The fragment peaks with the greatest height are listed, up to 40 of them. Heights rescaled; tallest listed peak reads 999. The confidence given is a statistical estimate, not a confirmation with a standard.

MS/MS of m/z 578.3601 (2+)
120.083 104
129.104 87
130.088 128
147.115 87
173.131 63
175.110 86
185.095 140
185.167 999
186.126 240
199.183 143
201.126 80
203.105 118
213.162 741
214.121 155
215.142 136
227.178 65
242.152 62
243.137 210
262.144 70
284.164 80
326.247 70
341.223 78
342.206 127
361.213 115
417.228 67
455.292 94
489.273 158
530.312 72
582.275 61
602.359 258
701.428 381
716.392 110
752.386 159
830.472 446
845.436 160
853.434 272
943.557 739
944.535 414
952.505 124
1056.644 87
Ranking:
#1 VLLEVIQVDK - confident, 99%
Mods: none; Molecular formula: C53H94N12O16; Explained intensity: 68%; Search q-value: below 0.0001; Protein match: 23S rRNA (Uracil(1939)-C(5))-methyltransferase RlmD (rlmD, A0A9Q3XTB7); Organism: Leuconostoc gasicomitatum; Neutral mass: 1154.706 Da; Residues the ladder does not order: none
Peaks accounted for: {"129.104": "y1-H2O", "130.088": "y1-NH3", "147.115": "y1", "185.167": "a2", "199.183": "int(LL-CO)", "213.162": "b2", "215.142": "int(LE-CO)", "227.178": "int(LL)", "242.152": "int(IQ)", "243.137": "int(LE)", "262.144": "y2", "326.247": "b3", "341.223": "int(VIQ)", "342.206": "int(LEV)", "361.213": "y3", "455.292": "b4", "489.273": "y4", "602.359": "y5", "701.428": "y6", "830.472": "y7", "943.557": "y8", "1056.644": "y9"}
Likely interfering peptide: NVVEWLAGNR, charge 2, m/z 579.32; its peaks: b2 214.121, y4 417.228, y5 530.312, y6 716.392, y7 845.436

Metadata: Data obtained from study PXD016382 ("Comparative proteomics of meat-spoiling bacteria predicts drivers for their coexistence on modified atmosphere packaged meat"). Experimental condition: material: bacterial cells; medium: meat simulation medium; time: exponential growth phase. Proteins were cut into peptides with trypsin. Mass spectrometer: Q Exactive HF-X. Fragmentation method: HCD.